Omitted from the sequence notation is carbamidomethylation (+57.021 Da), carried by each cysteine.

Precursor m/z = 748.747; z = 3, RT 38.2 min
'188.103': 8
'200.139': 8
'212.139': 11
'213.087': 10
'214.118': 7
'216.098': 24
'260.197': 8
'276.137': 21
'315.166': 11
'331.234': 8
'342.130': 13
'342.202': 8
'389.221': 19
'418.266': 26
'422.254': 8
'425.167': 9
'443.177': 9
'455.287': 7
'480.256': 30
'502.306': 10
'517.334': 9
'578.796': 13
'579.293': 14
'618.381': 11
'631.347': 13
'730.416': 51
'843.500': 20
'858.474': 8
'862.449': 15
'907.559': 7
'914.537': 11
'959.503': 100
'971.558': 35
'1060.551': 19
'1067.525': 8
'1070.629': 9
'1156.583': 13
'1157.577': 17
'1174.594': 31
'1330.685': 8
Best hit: M[Oxidation]KLIEVIAGVNTPDETVSAIK 99%
Modifications: oxidation on M1; Monoisotopic mass: 2243.2083 Da; Matched intensity: 95%; Backbone bonds with an ion: 17 of 20; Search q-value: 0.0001; Observed mass: 2243.219 Da; Order not fixed by the main ion series: M1-K2, D14-E15, I20-K21
Ions assigned:
'188.103': 8 <internal NT-CO>
'200.139': 8 <?>
'212.139': 11 <b2-CH4SO>
'213.087': 10 <internal PD>
'214.118': 7 <internal VN>
'216.098': 24 <internal NT>
'260.197': 8 <y2>
'276.137': 21 <b2>
'315.166': 11 <internal VNT>
'331.234': 8 <y3>
'342.130': 13 <internal PDE>
'342.202': 8 <internal IEV>
'389.221': 19 <b3>
'418.266': 26 <y4>
'422.254': 8 <b7++>
'425.167': 9 <?>
'443.177': 9 <internal TPDE>
'455.287': 7 <internal LIEV>
'480.256': 30 <y9++>
'502.306': 10 <b4>
'517.334': 9 <y5>
'578.796': 13 <y11-H2O++>
'579.293': 14 <y11-NH3++>
'618.381': 11 <y6>
'631.347': 13 <b5>
'730.416': 51 <b6>
'843.500': 20 <b7>
'858.474': 8 <?>
'862.449': 15 <y8>
'907.559': 7 <b9-CH4SO>
'914.537': 11 <b8>
'959.503': 100 <y9>
'971.558': 35 <b9>
'1060.551': 19 <y10>
'1067.525': 8 <?>
'1070.629': 9 <b10>
'1156.583': 13 <y11-H2O>
'1157.577': 17 <y11-NH3>
'1174.594': 31 <y11>
'1330.685': 8 <y13>

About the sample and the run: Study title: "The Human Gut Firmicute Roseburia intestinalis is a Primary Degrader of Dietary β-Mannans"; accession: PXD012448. Sample species: Roseburia intestinalis L1-82. Protein digestion was performed with trypsin. Instrument: Q Exactive (fragmentation by HCD).